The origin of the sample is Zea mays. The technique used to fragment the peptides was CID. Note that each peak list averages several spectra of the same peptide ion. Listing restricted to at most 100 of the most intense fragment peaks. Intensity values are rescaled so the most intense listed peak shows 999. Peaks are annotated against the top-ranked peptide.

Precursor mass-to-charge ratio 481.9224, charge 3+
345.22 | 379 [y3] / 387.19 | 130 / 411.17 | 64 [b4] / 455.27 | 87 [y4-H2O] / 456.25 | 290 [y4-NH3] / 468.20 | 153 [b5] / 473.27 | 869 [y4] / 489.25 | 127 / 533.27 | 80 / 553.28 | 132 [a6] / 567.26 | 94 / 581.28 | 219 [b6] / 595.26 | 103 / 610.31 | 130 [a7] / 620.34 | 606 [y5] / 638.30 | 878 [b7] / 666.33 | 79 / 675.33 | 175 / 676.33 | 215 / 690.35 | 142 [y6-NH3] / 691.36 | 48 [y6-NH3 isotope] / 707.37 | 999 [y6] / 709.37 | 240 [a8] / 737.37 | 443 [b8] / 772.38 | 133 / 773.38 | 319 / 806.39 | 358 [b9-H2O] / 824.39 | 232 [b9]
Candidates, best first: {"AAMHGLGVSFQGLR": 0.99}
Modified residues: none | Formula: C63H102N20O17S | Calculated mass: 1442.7453 Da | Share of listed intensity explained: 81% | Cleavages seen: 8 of 13 | Residues whose order the peaks leave open: A1-H4, G12-R14